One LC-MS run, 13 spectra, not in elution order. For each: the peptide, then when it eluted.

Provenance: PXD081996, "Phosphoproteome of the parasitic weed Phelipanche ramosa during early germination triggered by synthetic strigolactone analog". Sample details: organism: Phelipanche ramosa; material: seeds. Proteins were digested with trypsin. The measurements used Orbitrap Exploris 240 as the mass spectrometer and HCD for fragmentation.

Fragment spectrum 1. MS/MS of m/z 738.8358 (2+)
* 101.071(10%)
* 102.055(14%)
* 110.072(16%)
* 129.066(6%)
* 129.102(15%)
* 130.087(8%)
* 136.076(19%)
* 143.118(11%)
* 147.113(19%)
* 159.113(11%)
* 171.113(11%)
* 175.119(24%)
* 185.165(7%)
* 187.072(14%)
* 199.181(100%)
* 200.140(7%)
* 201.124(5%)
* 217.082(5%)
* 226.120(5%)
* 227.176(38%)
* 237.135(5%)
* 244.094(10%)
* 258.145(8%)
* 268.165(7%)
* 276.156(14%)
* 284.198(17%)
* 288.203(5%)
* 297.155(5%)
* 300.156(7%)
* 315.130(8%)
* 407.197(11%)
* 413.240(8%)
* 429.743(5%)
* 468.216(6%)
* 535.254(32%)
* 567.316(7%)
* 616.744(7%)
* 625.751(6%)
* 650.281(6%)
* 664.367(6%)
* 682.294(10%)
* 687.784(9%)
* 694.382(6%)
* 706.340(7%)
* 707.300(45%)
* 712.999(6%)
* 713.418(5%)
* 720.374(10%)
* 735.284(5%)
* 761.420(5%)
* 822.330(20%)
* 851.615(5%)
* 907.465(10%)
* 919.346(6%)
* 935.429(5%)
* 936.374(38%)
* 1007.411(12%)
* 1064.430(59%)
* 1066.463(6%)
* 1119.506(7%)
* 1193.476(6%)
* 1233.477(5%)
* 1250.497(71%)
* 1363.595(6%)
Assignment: LLGEGANDGDGAMEK
Estimated confidence: very strong
Marked peaks: y1 +K at 147.11; y2 +E at 276.16; y3 +M at 407.20; y5 +GA at 535.25; y6 +D at 650.28; y7 +G at 707.30; y8 +D at 822.33; y9 +N at 936.37; y10 +A at 1007.41; y11 +G at 1064.43; y12 +E at 1193.48; y13 +G at 1250.50; y13²⁺ at 625.75; y14²⁺ +L at 682.29; b2 +LL at 227.18; b3 +G at 284.20; b4 +E at 413.24; y1-H2O at 129.10; y1-NH3 at 130.09; y2-H2O at 258.15; y9-NH3 at 919.35; y13-NH3 at 1233.48; y13-H2O²⁺ at 616.74; a2 at 199.18; internal GA-CO at 101.07; internal GA at 129.07; internal LG-CO at 143.12; internal LG at 171.11; internal GE at 187.07; internal GEG at 244.09; internal LGE at 300.16; internal GEGA at 315.13; imm. E at 102.06
tR = 60.4 min

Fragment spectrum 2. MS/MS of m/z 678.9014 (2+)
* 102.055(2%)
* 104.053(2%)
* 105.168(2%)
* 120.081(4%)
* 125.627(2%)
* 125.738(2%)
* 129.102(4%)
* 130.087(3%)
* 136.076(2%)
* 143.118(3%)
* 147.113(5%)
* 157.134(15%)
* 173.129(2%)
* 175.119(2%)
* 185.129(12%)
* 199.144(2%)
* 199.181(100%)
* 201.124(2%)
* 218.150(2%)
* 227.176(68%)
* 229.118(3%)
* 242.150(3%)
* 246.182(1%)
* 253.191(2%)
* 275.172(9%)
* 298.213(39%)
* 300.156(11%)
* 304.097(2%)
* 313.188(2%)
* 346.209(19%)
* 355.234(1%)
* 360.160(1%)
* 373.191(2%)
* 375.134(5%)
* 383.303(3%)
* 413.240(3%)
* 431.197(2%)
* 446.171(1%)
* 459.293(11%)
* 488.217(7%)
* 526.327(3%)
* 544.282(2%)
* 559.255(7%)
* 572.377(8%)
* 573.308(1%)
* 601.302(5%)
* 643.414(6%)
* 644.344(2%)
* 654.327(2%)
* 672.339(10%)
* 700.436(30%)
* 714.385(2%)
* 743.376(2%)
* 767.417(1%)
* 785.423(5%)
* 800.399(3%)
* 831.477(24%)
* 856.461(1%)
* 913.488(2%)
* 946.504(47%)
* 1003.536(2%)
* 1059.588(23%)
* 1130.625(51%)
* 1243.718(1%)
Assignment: LIALDMGALIAGAK
Estimated confidence: very strong
Marked peaks: y1 +K at 147.11; y2 +A at 218.15; y3 +G at 275.17; y4 +A at 346.21; y5 +I at 459.29; y6 +L at 572.38; y7 +A at 643.41; y8 +G at 700.44; y9 +M at 831.48; y10 +D at 946.50; y11 +L at 1059.59; y12 +A at 1130.63; y13 +I at 1243.72; b2 +LI at 227.18; b3 +A at 298.21; b5 +LD at 526.33; b7 +MG at 714.39; b8 +A at 785.42; y1-H2O at 129.10; y1-NH3 at 130.09; y2-NH3 at 201.12; b8-H2O at 767.42; a2 at 199.18; internal IA-CO at 157.13; internal IA at 185.13; internal LD at 229.12; internal GAL at 242.15; internal ALD at 300.16; internal DMG at 304.10; internal IAGA at 313.19; internal GALI at 355.23; internal LDM at 360.16; internal MGAL at 373.19; internal DMGA at 375.13; internal IALD at 413.24; internal ALDM at 431.20; imm. M at 104.05
tR = 119.6 min

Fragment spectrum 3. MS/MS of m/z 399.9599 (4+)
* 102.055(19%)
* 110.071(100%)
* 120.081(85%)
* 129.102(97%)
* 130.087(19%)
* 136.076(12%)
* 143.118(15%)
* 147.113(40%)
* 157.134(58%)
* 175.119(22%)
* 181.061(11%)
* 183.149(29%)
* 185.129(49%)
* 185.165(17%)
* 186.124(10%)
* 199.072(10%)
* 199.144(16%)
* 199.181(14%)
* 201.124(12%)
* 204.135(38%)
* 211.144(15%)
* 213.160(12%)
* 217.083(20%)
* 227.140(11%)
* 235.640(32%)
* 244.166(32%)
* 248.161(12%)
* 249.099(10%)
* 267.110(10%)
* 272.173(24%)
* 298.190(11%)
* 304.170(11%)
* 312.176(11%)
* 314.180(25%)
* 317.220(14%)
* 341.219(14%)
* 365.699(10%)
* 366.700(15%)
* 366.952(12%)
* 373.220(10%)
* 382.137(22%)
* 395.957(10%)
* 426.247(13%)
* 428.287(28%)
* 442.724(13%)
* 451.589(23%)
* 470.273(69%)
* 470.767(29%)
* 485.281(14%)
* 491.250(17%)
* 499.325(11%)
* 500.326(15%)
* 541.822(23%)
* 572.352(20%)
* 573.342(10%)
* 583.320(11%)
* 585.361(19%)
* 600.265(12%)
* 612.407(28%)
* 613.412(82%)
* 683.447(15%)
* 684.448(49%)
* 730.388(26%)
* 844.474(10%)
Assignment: DEHFKPLFEHIGK
Estimated confidence: very strong
Marked peaks: y1 +K at 147.11; y2 +G at 204.14; y3 +I at 317.22; y5 +EH at 583.32; y6 +F at 730.39; y6²⁺ at 365.70; y8²⁺ +PL at 470.77; y8³⁺ at 314.18; y11³⁺ +HFK at 451.59; b3 +DEH at 382.14; y1-H2O at 129.10; y1-NH3 at 130.09; y2-H2O at 186.12; a2 at 217.08; imm. E at 102.06; imm. H at 110.07; imm. F at 120.08
tR = 68.5 min

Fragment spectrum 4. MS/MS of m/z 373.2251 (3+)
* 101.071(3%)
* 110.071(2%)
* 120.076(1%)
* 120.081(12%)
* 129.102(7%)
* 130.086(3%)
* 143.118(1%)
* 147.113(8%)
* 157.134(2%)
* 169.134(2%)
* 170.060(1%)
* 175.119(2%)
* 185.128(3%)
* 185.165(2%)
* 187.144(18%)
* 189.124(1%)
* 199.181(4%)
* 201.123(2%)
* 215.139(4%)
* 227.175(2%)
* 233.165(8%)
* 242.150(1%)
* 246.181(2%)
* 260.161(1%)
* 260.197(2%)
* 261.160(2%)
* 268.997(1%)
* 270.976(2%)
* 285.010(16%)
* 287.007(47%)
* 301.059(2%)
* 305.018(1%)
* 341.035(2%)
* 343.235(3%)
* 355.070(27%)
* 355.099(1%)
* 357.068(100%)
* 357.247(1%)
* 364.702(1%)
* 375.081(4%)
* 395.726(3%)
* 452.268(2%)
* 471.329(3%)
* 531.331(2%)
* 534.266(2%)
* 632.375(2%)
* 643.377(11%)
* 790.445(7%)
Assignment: TLLFGDKPVK
Estimated confidence: very strong
Marked peaks: y1 +K at 147.11; y2 +V at 246.18; y3 +P at 343.24; y4 +K at 471.33; y6 +GD at 643.38; y7 +F at 790.45; y7²⁺ at 395.73; y8²⁺ +L at 452.27; b2 +TL at 215.14; y1-H2O at 129.10; y1-NH3 at 130.09; a2 at 187.14; imm. F at 120.08
tR = 65.4 min

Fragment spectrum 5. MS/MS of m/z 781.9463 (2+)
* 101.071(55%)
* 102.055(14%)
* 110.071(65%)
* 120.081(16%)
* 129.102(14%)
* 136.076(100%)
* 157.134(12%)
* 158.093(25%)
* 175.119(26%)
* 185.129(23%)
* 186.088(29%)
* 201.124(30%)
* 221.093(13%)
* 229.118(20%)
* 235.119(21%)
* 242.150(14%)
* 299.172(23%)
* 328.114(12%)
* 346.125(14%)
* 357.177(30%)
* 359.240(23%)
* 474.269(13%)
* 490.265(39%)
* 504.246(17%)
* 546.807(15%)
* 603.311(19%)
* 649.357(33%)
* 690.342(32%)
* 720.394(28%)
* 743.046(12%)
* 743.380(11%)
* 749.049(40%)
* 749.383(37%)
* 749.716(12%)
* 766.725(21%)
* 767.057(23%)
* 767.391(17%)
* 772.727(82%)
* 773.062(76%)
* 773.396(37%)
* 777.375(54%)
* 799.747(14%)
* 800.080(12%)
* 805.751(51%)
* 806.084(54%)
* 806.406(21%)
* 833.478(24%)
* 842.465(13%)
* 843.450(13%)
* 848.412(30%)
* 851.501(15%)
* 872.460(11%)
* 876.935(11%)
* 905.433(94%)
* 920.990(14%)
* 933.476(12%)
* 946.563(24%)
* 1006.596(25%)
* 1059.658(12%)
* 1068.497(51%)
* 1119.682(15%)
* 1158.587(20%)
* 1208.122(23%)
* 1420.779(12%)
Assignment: DIQFLLIAPEIYK
Estimated confidence: very strong
Marked peaks: y5 at 649.36; y6 +A at 720.39; y7 +I at 833.48; y8 +L at 946.56; b2 +DI at 229.12; b3 +Q at 357.18; b4 +F at 504.25; y1-H2O at 129.10; a2 at 201.12; imm. Q at 101.07; imm. E at 102.06; imm. F at 120.08; imm. Y at 136.08
tR = 125.0 min

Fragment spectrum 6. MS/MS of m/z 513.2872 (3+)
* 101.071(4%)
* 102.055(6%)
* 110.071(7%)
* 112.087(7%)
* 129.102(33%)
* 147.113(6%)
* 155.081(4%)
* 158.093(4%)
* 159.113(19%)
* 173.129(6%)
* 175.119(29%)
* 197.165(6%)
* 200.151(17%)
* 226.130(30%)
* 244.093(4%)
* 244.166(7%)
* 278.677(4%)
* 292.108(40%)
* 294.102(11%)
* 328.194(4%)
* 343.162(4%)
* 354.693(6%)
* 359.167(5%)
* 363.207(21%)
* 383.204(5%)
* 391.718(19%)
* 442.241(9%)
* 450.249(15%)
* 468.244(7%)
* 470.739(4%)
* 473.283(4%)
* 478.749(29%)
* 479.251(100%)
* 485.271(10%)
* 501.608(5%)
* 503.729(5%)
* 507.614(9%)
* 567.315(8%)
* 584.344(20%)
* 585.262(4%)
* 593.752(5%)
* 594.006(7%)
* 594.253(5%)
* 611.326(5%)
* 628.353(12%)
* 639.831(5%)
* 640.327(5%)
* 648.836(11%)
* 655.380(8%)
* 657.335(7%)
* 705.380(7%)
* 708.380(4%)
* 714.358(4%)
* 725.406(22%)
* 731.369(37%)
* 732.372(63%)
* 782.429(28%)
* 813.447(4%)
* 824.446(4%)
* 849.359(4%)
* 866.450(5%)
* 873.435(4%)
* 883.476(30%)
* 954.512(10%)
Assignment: KIENVATGPNNRPK
Estimated confidence: very strong
Marked peaks: y1 +K at 147.11; y2 +P at 244.17; y5 +NNR at 628.35; y6 +P at 725.41; y6²⁺ at 363.21; y7 +G at 782.43; y7²⁺ at 391.72; y8 +T at 883.48; y8²⁺ at 442.24; y9 +A at 954.51; y12²⁺ +ENV at 648.84; y13²⁺ +I at 705.38; b4 at 485.27; b5 +V at 584.34; b6 +A at 655.38; b6²⁺ at 328.19; b8 +TG at 813.45; y1-H2O at 129.10; y5-NH3 at 611.33; y6-NH3 at 708.38; y6-NH3²⁺ at 354.69; y7-NH3²⁺ at 383.20; y8-NH3 at 866.45; y12-H2O²⁺ at 639.83; y12-NH3²⁺ at 640.33; b4-NH3 at 468.24; b5-NH3 at 567.32; p-NH3³⁺ at 507.61; internal ENV at 343.16; imm. E at 102.06; imm. R-NH3 at 112.09
tR = 26.7 min

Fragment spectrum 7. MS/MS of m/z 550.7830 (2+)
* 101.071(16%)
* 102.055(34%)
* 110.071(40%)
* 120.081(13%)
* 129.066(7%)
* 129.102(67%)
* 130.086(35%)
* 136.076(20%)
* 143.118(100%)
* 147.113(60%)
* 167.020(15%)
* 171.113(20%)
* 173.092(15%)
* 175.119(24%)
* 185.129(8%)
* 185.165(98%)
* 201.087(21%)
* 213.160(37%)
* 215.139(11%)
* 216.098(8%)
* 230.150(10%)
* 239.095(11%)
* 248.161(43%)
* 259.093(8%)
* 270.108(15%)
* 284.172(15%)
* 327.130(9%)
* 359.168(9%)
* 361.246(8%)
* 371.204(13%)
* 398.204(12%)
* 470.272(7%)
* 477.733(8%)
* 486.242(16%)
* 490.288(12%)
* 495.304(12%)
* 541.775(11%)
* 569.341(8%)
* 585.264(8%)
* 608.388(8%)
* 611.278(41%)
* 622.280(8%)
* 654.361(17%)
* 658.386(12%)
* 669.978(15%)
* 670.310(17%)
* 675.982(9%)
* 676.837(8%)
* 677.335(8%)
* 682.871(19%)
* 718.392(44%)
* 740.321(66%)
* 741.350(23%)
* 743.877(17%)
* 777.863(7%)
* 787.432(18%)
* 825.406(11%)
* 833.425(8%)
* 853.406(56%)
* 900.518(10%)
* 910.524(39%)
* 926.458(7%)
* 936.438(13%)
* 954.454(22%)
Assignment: (-17.03)-QRVEDELTK
Estimated confidence: very strong
Marked peaks: y1 +K at 147.11; y2 +T at 248.16; y3 +L at 361.25; y4 +E at 490.29; y7 +VED at 833.43; b5 at 611.28; b6 +E at 740.32; b7 +L at 853.41; b8 +T at 954.45; b8²⁺ at 477.73; y1-H2O at 129.10; y1-NH3 at 130.09; y2-H2O at 230.15; y6-NH3²⁺ at 359.17; b8-H2O at 936.44; a7 at 825.41; a8 at 926.46; p-H2O²⁺ at 541.78; imm. Q at 101.07; imm. E at 102.06
tR = 56.8 min

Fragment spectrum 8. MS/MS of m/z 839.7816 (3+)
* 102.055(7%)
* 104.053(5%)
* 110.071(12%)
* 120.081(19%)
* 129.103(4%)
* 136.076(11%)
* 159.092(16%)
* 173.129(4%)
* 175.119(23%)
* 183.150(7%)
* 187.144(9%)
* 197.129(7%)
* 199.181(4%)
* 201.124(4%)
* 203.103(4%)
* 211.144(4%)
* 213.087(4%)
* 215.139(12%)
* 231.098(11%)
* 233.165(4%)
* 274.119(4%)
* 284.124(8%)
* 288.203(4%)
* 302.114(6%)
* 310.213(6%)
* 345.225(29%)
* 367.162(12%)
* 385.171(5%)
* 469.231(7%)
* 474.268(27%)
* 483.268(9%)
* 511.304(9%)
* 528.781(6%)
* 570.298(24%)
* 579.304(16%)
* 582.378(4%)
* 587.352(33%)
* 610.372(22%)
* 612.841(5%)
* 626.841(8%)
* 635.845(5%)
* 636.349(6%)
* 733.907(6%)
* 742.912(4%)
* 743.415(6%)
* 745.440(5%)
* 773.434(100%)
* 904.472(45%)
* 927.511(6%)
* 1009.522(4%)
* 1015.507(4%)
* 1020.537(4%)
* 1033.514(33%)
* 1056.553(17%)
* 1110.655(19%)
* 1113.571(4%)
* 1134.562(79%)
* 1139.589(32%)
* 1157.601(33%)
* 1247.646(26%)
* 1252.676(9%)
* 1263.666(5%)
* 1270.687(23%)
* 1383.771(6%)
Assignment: FLLHVYPGETLITEMWLEGLR
Estimated confidence: very strong
Marked peaks: y1 +R at 175.12; y2 +L at 288.20; y3 +G at 345.23; y4 +E at 474.27; y5 +L at 587.35; y7 +MW at 904.47; y8 +E at 1033.51; y9 +T at 1134.56; y10 +I at 1247.65; b4 at 511.30; b5 +V at 610.37; b6 +Y at 773.43; b8 +PG at 927.51; b9 +E at 1056.55; b9²⁺ at 528.78; b10 +T at 1157.60; b10²⁺ at 579.30; b11 +L at 1270.69; b11²⁺ at 635.85; b12 +I at 1383.77; b13²⁺ +T at 742.91; y8-H2O at 1015.51; b10-H2O at 1139.59; b10-H2O²⁺ at 570.30; b11-H2O at 1252.68; b11-H2O²⁺ at 626.84; b13-H2O²⁺ at 733.91; a2 at 233.17; a5 at 582.38; a6 at 745.44; internal TL-CO at 187.14; internal TL-H2O at 197.13; internal ET-CO at 203.10; internal ET-H2O at 213.09; internal TL at 215.14; internal ET at 231.10; internal PGE at 284.12; internal PGET at 385.17; imm. E at 102.06; imm. M at 104.05; imm. H at 110.07; imm. F at 120.08; imm. Y at 136.08; imm. W at 159.09; b11²⁺ 13C at 636.35; b13²⁺ 13C at 743.42
tR = 125.5 min

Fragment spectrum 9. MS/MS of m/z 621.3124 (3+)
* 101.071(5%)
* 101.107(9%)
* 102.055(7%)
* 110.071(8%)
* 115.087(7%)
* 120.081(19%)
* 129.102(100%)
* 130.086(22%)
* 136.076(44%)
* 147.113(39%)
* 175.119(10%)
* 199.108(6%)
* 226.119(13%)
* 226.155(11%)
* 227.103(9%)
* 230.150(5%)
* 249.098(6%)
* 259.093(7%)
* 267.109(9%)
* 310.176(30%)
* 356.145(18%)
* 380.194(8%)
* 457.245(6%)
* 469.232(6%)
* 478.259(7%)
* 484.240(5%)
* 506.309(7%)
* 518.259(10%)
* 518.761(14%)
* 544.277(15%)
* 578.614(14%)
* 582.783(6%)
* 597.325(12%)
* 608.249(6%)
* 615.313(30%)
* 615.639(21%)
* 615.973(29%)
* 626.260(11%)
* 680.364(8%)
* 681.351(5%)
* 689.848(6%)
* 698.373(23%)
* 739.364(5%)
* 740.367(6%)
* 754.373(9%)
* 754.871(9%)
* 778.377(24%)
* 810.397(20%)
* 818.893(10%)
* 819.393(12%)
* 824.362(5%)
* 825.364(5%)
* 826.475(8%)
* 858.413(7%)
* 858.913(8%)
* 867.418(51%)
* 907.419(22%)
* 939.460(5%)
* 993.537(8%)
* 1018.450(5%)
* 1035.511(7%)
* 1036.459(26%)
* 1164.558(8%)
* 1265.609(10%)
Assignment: KPEEITKEEYASFYK
Estimated confidence: very strong
Marked peaks: y1 +K at 147.11; y2 +Y at 310.18; y3 +F at 457.25; y4 +S at 544.28; y5 +A at 615.31; y6 +Y at 778.38; y7 +E at 907.42; y8 +E at 1036.46; y9 +K at 1164.56; y9²⁺ at 582.78; y10 +T at 1265.61; y11²⁺ +I at 689.85; y12²⁺ +E at 754.37; y13²⁺ +E at 818.89; y14²⁺ +P at 867.42; y14³⁺ at 578.61; b2 +KP at 226.16; b4 +EE at 484.24; b5 +I at 597.33; b6 +T at 698.37; b7 +K at 826.48; b8²⁺ +E at 478.26; b14²⁺ at 858.41; y1-H2O at 129.10; y1-NH3 at 130.09; y8-H2O at 1018.45; y14-NH3²⁺ at 858.91; b6-H2O at 680.36; b6-NH3 at 681.35; a1 at 101.11; p-NH3³⁺ at 615.64; internal PE-CO at 199.11; internal PE at 227.10; internal TK at 230.15; internal EE at 259.09; internal PEE at 356.15; internal PEEI at 469.23; imm. E at 102.06; imm. F at 120.08; imm. Y at 136.08; p-NH3³⁺ 13C at 615.97; y12²⁺ 13C at 754.87; y13²⁺ 13C at 819.39
tR = 63.7 min

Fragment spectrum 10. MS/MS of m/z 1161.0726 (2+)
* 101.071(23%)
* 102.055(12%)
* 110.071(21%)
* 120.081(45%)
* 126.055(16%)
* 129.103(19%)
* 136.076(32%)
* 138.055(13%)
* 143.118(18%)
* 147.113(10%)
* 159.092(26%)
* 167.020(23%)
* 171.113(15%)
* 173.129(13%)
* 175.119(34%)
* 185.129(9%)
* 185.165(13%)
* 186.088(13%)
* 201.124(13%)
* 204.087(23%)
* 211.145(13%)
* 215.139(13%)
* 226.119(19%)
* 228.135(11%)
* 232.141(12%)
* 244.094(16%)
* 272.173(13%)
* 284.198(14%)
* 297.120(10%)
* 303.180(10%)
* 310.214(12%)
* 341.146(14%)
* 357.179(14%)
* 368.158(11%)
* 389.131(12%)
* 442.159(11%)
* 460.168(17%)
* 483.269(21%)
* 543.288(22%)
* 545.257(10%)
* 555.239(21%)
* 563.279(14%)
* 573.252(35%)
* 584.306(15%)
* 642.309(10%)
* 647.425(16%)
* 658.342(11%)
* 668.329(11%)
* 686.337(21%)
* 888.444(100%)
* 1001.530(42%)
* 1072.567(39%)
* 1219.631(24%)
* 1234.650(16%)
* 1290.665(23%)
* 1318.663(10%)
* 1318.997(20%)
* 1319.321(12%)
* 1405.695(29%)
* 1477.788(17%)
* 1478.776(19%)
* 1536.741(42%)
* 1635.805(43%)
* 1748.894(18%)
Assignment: TDGDAIIVMDAFALPVEGTETR
Estimated confidence: very strong
Marked peaks: y1 +R at 175.12; y5 at 563.28; y8 +PVE at 888.44; y9 +L at 1001.53; y10 +A at 1072.57; y11 +F at 1219.63; y12 +A at 1290.67; y13 +D at 1405.70; y14 +M at 1536.74; y15 +V at 1635.81; y16 +I at 1748.89; b4 at 389.13; b5 +A at 460.17; b6 +I at 573.25; b7 +I at 686.34; b5-H2O at 442.16; b6-H2O at 555.24; b7-H2O at 668.33; a6 at 545.26; a7 at 658.34; internal AI at 185.13; internal LP at 211.15; internal GDA at 244.09; internal LPV at 310.21; internal GDAI at 357.18; imm. E at 102.06; imm. F at 120.08
tR = 124.4 min

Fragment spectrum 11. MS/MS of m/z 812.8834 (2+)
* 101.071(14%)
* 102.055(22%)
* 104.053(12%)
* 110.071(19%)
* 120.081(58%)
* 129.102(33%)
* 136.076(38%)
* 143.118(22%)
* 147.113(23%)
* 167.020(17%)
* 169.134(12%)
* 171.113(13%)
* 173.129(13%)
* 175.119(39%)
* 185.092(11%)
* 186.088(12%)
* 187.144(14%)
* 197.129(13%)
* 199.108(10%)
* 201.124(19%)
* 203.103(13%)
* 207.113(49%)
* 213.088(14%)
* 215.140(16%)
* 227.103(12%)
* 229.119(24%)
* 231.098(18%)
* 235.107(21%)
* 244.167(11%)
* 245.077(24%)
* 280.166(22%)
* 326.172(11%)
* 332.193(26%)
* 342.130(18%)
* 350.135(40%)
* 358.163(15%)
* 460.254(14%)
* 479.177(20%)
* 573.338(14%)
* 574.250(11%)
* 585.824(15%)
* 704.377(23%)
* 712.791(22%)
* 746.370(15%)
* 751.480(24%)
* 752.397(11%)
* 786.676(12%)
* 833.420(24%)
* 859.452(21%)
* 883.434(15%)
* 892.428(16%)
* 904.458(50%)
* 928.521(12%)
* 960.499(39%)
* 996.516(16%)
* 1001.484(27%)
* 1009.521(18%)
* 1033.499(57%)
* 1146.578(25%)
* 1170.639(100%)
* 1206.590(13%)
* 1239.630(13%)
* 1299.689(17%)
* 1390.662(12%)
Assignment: SFDELEAEMLQGQK
Estimated confidence: very strong
Marked peaks: y1 +K at 147.11; y3 +GQ at 332.19; y4 +Q at 460.25; y5 +L at 573.34; y6 +M at 704.38; y7 +E at 833.42; y8 +A at 904.46; y9 +E at 1033.50; y10 +L at 1146.58; y12 +DE at 1390.66; b2 +SF at 235.11; b3 +D at 350.14; b4 +E at 479.18; y1-H2O at 129.10; b5-H2O at 574.25; a2 at 207.11; internal DEL at 358.16; imm. Q at 101.07; imm. E at 102.06; imm. M at 104.05; imm. F at 120.08
tR = 111.2 min

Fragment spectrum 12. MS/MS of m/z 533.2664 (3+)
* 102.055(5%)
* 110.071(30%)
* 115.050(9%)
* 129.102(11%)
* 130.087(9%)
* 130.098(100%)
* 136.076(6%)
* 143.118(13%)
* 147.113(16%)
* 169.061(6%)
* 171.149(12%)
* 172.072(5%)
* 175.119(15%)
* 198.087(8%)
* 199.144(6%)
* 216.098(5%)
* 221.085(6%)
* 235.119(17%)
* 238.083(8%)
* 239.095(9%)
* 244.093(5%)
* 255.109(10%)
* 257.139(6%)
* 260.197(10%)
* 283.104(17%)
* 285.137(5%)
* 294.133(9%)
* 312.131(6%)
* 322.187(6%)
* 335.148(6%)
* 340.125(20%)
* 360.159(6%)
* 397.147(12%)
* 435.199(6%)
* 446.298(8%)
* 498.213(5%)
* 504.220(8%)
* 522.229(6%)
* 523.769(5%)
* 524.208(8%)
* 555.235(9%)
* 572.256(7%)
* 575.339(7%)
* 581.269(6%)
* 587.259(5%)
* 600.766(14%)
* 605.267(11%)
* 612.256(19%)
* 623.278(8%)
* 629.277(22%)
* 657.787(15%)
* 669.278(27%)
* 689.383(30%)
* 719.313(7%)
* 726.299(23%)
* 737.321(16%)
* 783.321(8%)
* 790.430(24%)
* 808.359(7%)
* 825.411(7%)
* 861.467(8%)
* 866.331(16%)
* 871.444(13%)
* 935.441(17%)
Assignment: HPAESTNATNESVLK
Estimated confidence: very strong
Marked peaks: y1 +K at 147.11; y2 +L at 260.20; y4 +SV at 446.30; y5 +E at 575.34; y6 +N at 689.38; y7 +T at 790.43; y8 +A at 861.47; b2 +HP at 235.12; b4 +AE at 435.20; b5 +S at 522.23; b6 +T at 623.28; b7 +N at 737.32; b8 +A at 808.36; y1-H2O at 129.10; y1-NH3 at 130.09; b5-H2O at 504.22; b6-H2O at 605.27; b7-H2O at 719.31; b7-H2O²⁺ at 360.16; imm. E at 102.06; imm. H at 110.07
tR = 38.6 min

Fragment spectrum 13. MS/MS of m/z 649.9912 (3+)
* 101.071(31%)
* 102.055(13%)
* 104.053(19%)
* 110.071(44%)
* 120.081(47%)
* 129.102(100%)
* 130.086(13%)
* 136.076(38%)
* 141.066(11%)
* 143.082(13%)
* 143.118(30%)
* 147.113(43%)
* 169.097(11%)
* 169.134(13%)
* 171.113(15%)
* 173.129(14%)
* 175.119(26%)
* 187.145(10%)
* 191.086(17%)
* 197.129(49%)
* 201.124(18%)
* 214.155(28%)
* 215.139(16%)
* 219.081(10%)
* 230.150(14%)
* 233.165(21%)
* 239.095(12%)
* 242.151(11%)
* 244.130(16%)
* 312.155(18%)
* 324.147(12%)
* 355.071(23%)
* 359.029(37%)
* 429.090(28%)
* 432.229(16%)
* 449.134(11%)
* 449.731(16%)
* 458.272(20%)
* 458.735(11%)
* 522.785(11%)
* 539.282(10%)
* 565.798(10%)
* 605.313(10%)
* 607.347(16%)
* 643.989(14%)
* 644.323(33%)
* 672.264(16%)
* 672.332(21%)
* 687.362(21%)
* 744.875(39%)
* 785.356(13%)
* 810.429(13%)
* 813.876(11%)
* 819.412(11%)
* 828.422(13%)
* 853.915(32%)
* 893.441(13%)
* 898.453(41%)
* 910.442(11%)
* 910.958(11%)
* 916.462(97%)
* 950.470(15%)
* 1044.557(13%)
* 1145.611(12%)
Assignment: QLSMDDLTKPVDEESIK
Estimated confidence: very strong
Marked peaks: y1 +K at 147.11; y5 at 605.31; y7 +VD at 819.41; y8 +P at 916.46; y8²⁺ at 458.74; y9 +K at 1044.56; y9²⁺ at 522.79; y10 +T at 1145.61; y12²⁺ +DL at 687.36; y13²⁺ +D at 744.88; y15²⁺ +SM at 853.92; y16²⁺ +L at 910.44; b2 +QL at 242.15; b12²⁺ at 672.33; y1-H2O at 129.10; y1-NH3 at 130.09; y8-H2O at 898.45; y8-H2O²⁺ at 449.73; b3-NH3 at 312.16; b6-H2O at 672.26; b7-H2O at 785.36; a1 at 101.07; a2 at 214.16; p-H2O³⁺ at 643.99; p-NH3³⁺ at 644.32; internal PV-CO at 169.13; internal LS-CO at 173.13; internal LT-CO at 187.15; internal SM-CO at 191.09; internal PV at 197.13; internal LS at 201.12; internal LT at 215.14; internal SM at 219.08; internal TK at 230.15; internal SMDD at 449.13; imm. E at 102.06; imm. M at 104.05
tR = 92.7 min